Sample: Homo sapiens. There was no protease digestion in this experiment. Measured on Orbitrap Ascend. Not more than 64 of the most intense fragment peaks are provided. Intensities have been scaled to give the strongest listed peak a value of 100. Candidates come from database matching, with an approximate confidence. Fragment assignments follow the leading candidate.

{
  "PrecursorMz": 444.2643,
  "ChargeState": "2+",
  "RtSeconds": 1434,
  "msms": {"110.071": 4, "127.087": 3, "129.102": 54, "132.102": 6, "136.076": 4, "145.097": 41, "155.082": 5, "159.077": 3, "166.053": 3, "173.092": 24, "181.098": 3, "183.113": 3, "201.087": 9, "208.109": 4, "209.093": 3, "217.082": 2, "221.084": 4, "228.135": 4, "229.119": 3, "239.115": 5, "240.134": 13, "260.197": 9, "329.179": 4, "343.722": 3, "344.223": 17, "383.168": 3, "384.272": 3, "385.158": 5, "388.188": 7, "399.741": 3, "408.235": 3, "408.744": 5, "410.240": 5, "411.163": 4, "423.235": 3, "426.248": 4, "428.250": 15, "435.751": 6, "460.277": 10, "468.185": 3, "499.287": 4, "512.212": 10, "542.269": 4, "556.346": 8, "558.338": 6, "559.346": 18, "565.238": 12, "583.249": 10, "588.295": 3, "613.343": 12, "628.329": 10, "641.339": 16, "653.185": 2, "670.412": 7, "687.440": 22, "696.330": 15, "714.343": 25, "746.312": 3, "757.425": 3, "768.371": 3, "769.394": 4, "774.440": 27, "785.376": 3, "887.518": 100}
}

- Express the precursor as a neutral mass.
  886.514 Da, where the mass equals 2 times (m/z − 1.00728).

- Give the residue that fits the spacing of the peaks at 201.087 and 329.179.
  Subtraction gives 128.092, which matches the residue mass of lysine (K) (128.095).

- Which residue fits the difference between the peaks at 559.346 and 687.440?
  A gap of 128.094 fits lysine (K), residue mass 128.095.

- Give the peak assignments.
  y1 +L at 132.10; y2 +K at 260.20; y4 +AE at 460.28; y5 +V at 559.35; y6 +K at 687.44; y6²⁺ at 344.22; y7²⁺ +E at 408.74; b2 +AE at 201.09; b3 +K at 329.18; b4 +V at 428.25; b5 +A at 499.29; b6 +E at 628.33; y6-NH3 at 670.41; y7-H2O²⁺ at 399.74; b4-H2O at 410.24; a2 at 173.09; parent-NH3²⁺ at 435.75; parent at 887.52

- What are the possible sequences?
  AEKVAEKL
Confidence: 0.99
Runners-up: n/a